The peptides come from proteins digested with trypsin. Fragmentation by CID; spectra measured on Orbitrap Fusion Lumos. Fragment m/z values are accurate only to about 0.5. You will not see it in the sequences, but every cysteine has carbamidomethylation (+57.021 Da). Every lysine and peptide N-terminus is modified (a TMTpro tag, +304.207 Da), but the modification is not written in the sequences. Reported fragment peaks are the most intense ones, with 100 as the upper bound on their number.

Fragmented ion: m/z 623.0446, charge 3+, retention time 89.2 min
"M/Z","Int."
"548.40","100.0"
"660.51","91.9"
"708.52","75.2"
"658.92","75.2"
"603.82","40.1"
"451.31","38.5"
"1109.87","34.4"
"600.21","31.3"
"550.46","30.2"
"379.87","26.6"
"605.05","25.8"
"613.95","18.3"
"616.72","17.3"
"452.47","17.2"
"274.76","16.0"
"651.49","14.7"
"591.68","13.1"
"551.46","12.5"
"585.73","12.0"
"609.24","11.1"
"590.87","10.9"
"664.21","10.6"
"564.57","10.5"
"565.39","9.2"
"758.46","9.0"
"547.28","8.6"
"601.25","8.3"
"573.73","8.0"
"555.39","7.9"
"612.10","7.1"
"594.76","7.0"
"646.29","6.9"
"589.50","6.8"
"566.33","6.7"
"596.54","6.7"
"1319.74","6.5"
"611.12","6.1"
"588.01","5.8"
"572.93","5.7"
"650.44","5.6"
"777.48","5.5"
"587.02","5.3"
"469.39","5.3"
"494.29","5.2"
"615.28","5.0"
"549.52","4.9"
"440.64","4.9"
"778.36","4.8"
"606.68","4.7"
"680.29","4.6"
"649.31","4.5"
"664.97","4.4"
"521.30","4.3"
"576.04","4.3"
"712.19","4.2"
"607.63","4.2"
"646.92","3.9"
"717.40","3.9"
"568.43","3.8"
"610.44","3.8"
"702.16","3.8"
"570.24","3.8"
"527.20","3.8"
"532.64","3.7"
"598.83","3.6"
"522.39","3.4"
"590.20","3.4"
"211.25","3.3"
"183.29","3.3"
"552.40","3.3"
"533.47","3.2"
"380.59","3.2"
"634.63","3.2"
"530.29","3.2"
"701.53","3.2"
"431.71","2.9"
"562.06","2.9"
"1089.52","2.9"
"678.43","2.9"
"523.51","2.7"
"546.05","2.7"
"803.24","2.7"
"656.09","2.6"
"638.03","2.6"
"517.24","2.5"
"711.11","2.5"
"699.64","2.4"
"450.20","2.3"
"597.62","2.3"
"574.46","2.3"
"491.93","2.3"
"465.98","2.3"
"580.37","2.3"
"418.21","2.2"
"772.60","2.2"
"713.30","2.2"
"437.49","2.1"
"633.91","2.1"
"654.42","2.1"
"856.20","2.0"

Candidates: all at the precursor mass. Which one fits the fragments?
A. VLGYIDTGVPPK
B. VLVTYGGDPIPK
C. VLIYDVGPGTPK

B (VLVTYGGDPIPK).

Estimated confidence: 0.99
Peak annotations:
mz,ion
274.76,y2++
379.87,y4++
451.31,y1
465.98,y6++
494.29,y7++
517.24,b2
548.40,y2
549.52,y2 iso1
576.04,y8++
603.82,b9++
651.49,b10-H2O++
660.51,b10++
717.40,b4
758.46,y4
1109.87,b8
1319.74,b10